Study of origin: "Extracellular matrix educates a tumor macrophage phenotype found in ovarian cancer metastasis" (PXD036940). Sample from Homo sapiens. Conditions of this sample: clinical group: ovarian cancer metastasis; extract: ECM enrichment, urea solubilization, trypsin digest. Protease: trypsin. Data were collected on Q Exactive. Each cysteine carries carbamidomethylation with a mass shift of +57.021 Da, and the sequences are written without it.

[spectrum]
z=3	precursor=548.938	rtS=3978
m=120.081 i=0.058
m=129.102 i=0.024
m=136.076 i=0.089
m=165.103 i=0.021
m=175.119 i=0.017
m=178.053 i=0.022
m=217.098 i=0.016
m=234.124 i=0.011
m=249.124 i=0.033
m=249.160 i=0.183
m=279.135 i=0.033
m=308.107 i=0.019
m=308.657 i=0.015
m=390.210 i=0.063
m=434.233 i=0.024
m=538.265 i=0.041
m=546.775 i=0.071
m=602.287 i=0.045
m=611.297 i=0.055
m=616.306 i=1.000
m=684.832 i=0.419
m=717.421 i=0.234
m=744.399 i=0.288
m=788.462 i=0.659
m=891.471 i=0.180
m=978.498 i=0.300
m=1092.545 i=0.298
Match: YIFENSFKPEAGSR
ID confidence: 99%
Modified residues: none; Formula: C75H109N19O23; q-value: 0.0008; Protein: Collagen alpha-1(XIV) chain (COL14A1, Q05707); Protein's organism: Homo sapiens; Observed mass: 1643.792 Da; Residues whose order the peaks leave open: Y1-I2, P9-E10, A11-S13
Fragment ions: y1 (175.12), y4 (390.21), y6 (616.31), y6++ (308.66), y7 (744.40), y8 (891.47), y9 (978.50), y10 (1092.55), y10++ (546.78), y11++ (611.30), y12++ (684.83), y10-NH3++ (538.27), y11-H2O++ (602.29), a2 (249.16), imm. F (120.08), imm. Y (136.08)